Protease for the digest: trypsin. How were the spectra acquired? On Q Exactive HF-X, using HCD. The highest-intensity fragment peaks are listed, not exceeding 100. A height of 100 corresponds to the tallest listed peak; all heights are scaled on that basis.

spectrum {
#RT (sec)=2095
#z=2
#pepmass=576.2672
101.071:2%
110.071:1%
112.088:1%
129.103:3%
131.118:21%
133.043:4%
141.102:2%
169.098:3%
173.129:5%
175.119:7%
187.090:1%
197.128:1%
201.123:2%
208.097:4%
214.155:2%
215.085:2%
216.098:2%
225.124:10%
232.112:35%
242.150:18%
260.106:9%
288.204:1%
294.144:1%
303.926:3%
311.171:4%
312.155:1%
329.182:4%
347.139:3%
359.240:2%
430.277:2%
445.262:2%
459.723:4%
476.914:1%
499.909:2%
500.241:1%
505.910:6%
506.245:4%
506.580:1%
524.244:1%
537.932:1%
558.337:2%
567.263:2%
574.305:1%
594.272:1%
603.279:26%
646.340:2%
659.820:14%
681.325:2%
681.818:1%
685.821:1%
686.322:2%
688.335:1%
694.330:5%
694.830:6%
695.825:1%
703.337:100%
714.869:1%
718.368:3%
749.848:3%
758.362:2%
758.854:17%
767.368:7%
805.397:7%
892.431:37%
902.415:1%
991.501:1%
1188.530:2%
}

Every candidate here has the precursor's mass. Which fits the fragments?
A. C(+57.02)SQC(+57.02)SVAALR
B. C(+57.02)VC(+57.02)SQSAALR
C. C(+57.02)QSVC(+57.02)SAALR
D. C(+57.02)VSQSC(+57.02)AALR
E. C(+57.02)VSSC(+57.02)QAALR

E; C(+57.02)VSSC(+57.02)QAALR. Matches among the b and y ions: 5 for A, 7 for B, 5 for C, 9 for D and 11 for E.

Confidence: 99%
What each peak is: 175.12 is y1, 288.20 is y2, 359.24 is y3, 430.28 is y4, 558.34 is y5, 718.37 is y6, 805.40 is y7, 892.43 is y8, 991.50 is y9, 260.11 is b2, 347.14 is b3, 133.04 is a1, 232.11 is a2, 567.26 is parent-18^2+, 101.07 is immonium Q, 112.09 is immonium R-17